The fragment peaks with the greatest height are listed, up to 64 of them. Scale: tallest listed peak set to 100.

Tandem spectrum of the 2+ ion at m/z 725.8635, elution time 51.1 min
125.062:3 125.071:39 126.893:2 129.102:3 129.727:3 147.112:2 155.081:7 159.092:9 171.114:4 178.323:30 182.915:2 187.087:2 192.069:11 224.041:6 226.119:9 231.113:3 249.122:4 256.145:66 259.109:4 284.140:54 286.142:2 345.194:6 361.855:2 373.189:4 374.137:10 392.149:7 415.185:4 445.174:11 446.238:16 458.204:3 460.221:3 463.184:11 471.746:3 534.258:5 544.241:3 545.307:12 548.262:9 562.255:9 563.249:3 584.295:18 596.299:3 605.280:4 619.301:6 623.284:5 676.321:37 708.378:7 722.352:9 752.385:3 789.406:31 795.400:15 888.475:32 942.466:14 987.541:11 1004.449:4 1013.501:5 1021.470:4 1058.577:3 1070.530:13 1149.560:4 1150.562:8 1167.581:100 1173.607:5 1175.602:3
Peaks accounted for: {"129.10": "y(1)-H2O", "147.11": "y(1)", "155.08": "int. PG", "159.09": "imm W", "226.12": "int. PGA", "256.15": "a(2)", "284.14": "b(2)", "373.19": "int. PGAF", "446.24": "y(4)", "460.22": "int. PGAFS", "471.75": "y(8)(2+)", "545.31": "y(5)", "584.30": "y(11)(2+)", "623.28": "int. PGAFSY", "708.38": "y(6)", "795.40": "y(7)", "942.47": "y(8)", "1013.50": "y(9)", "1070.53": "y(10)", "1149.56": "y(11)-H2O", "1150.56": "y(11)-NH3", "1167.58": "y(11)"}
Possible sequences:
1. PWPGAFSYVGNQK	99%
Modified residues: none; Formula: C69H95N17O18; Calculated mass: 1449.7041 Da; Bonds covered: 9 of 12; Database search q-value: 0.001; Measured neutral mass: 1449.712 Da; Cleavage: one end was not made by the enzyme; Residues whose order the peaks leave open: P1-W2, G10-Q12

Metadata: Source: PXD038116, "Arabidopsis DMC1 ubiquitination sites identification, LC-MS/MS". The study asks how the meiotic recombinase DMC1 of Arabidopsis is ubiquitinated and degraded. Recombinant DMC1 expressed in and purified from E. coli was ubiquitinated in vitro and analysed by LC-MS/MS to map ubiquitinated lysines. Sample details: organism: Arabidopsis thaliana; material: recombinant DMC1 protein purified from Escherichia coli; treatment: in vitro ubiquitination assay. The sample was digested using trypsin. Mass spectrometer: Orbitrap Fusion Lumos.